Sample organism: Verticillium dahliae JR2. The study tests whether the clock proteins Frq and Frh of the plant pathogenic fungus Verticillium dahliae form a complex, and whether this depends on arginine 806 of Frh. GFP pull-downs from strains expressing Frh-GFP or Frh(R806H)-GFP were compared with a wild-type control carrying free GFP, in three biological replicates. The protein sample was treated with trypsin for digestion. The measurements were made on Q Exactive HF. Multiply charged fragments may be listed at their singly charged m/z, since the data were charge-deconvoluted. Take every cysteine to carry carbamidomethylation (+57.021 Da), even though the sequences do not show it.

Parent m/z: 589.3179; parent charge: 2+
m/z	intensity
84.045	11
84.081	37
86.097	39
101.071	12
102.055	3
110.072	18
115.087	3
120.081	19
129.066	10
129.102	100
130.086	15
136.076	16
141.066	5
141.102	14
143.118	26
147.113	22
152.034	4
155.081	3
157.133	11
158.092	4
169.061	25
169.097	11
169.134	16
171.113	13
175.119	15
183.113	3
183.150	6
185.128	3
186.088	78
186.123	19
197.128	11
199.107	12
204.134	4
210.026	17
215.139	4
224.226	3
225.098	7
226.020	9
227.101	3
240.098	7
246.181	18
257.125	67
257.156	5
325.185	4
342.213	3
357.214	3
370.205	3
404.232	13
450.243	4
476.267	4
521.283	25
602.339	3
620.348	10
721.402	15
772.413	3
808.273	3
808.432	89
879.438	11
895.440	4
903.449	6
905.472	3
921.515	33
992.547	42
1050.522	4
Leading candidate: GQAISTVAFQR
How sure: near certain
Mods: none
Monoisotopic mass: 1176.6251 Da
Error: -3.3 ppm
Explained intensity: 55%
Cleavages seen: 8 of 10
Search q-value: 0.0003
Source protein: Protein-lysine N-methyltransferase EFM4 (EFM4, A0A444S0E5)
Position in protein: 265-275
Observed mass: 1176.621 Da
Ions assigned:
y7 808.432
b2 186.088
b3 257.125
y9 992.547
immonium L/I 86.097
y8 921.515
int VA-CO 143.118
b2-NH3 169.061
y4 521.283
immonium F 120.081
y6 721.402
y1 175.119
int VA 171.113
immonium Q 101.071
int AI-CO 157.133
immonium Q-NH3 84.045
y5 620.348
b3-NH3 240.098
y3 450.243
a2 158.092
a4 342.213
int AI 185.128
b4 370.205